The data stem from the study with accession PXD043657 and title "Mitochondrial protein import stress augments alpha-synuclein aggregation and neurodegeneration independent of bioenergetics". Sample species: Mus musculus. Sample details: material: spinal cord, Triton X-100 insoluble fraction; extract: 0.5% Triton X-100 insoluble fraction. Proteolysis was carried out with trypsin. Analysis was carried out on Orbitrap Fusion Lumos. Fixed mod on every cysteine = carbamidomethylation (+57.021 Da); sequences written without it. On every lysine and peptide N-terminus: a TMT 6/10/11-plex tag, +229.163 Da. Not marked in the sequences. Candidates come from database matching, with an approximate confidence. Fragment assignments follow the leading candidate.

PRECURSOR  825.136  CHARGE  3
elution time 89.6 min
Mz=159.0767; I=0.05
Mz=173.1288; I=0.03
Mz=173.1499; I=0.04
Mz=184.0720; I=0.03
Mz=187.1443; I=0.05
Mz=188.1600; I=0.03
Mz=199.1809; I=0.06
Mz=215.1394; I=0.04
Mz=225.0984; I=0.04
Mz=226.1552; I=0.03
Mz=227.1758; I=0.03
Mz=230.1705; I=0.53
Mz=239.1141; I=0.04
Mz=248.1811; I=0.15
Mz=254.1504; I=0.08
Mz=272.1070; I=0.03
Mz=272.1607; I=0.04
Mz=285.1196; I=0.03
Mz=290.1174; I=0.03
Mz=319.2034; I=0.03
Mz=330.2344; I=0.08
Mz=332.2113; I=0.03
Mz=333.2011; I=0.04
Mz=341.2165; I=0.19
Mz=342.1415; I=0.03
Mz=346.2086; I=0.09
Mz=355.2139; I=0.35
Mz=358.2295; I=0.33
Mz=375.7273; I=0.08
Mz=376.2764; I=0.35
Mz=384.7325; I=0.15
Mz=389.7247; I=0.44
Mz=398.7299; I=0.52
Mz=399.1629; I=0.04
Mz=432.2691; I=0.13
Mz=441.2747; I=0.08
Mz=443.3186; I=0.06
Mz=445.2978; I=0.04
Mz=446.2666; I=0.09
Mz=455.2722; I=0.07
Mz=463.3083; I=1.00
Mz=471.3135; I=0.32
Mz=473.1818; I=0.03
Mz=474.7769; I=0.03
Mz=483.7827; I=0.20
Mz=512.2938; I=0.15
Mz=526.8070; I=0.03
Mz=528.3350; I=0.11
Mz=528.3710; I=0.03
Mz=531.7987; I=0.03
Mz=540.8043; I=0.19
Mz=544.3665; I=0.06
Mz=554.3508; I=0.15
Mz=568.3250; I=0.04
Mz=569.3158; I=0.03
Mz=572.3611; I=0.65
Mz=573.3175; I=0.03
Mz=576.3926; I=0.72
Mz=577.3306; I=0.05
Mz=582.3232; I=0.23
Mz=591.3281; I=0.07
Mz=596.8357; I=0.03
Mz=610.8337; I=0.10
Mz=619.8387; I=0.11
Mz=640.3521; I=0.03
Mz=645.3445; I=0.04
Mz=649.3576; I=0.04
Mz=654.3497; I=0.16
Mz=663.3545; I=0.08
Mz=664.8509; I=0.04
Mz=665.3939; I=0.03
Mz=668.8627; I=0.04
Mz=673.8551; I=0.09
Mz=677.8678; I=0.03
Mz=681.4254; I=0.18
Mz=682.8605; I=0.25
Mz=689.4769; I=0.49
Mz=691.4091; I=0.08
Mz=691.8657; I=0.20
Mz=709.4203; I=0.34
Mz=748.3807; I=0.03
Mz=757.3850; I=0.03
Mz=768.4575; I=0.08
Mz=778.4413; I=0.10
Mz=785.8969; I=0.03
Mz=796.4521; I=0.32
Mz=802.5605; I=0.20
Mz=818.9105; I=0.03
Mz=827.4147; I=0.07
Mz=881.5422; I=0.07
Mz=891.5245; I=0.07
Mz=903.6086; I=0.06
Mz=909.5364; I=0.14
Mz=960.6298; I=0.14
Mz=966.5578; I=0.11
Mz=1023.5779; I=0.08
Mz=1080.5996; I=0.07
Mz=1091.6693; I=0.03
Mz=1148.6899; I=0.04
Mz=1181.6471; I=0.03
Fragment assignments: 376.2764 (y1), 463.3083 (y2), 576.3926 (y3), 689.4769 (y4), 802.5605 (y5), 903.6086 (y6), 960.6298 (y7), 1091.6693 (y8), 1148.6899 (y9), 358.2295 (b1), 471.3135 (b2), 572.3611 (b3), 709.4203 (b4), 355.2139 (b4++), 796.4521 (b5), 398.7299 (b5++), 909.5364 (b6), 455.2722 (b6++), 966.5578 (b7), 483.7827 (b7++), 1023.5779 (b8), 512.2938 (b8++), 1080.5996 (b9), 540.8043 (b9++), 1181.6471 (b10), 591.3281 (b10++), 619.8387 (b11++), 663.3545 (b12++), 691.8657 (b13++), 757.3850 (b14++), 785.8969 (b15++), 445.2978 (y2-H2O), 554.3508 (b3-H2O), 691.4091 (b4-H2O), 346.2086 (b4-H2O++), 778.4413 (b5-H2O), 389.7247 (b5-H2O++), 891.5245 (b6-H2O), 446.2666 (b6-H2O++), 474.7769 (b7-H2O++), 531.7987 (b9-H2O++), 582.3232 (b10-H2O++), 610.8337 (b11-H2O++), 654.3497 (b12-H2O++), 682.8605 (b13-H2O++), 748.3807 (b14-H2O++), 827.4147 (b16-H2O++), 330.2344 (a1), 443.3186 (a2), 544.3665 (a3), 681.4254 (a4), 768.4575 (a5), 881.5422 (a6), 159.0767 (int GT), 187.1443 (int LT-CO), 199.1809 (int LL-CO), 215.1394 (int LT), 225.0984 (int HS), 227.1758 (int LL), 239.1141 (int TH), 254.1504 (int GTL-H2O), 272.1070 (int MGT-H2O), 272.1607 (int GTL), 290.1174 (int MGT), 230.1705 (tag ion)
Sequence: QLTHSLGGGTGSGMGTLLISK [99%]
Modifications: only the fixed ones | Molecular formula: C101[13C]8H187N27[15N]2O33S | Intensity explained: 85% | Backbone bonds with an ion: 20 of 20 | Observed mass: 2472.386 Da | Cleavage: one end was not made by the enzyme | Order not shown by the fragments: none